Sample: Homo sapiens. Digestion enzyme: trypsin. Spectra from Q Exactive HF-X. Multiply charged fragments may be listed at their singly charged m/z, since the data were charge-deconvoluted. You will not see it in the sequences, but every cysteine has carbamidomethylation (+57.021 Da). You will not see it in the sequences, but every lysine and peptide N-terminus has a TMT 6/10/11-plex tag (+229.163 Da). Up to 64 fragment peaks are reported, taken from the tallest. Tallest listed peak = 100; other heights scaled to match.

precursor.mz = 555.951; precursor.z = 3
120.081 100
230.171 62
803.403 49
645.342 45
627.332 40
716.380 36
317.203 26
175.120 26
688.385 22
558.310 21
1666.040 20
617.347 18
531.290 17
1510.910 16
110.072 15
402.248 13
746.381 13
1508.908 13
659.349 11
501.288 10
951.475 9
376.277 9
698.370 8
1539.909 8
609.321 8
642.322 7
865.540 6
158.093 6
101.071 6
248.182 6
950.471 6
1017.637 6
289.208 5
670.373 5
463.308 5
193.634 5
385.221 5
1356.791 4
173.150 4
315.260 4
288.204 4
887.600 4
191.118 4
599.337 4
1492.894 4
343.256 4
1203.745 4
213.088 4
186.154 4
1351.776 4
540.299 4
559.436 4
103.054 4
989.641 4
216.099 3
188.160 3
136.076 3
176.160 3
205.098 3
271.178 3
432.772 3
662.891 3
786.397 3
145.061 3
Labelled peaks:
175.120	y_1 +R
288.204	y_2 +L
402.248	y_3 +N
531.290	y_4 +E
659.349	y_5 +Q
746.381	y_6 +S
803.403	y_7 +G
950.471	y_8 +F
317.203	b_1 +S
501.288	b_3 +PS
558.310	b_4 +G
645.342	b_5 +S
716.380	b_6 +A
158.093	y_1-NH3
271.178	y_2-NH3
385.221	y_3-NH3
642.322	y_5-NH3
540.299	b_4-H2O
627.332	b_5-H2O
698.370	b_6-H2O
289.208	a_1
617.347	a_5
688.385	a_6
145.061	int. SG
205.098	int. FG
216.099	int. SQ
101.071	imm(Q)
120.081	imm(F)
230.171	intact tag
Rank 1: SPSGSAFGSQENLR [very high]
Molecular formula: C67[13C]4H113N20[15N]O25 | Calculated monoisotopic mass: 1664.8321 Da | Bonds covered: 12 of 13 | From protein: Dedicator of cytokinesis protein 7 (DOCK7, Q96N67) | Protein's organism: Homo sapiens | Precursor neutral mass: 1664.831 Da | Order taken from the database: P2-S3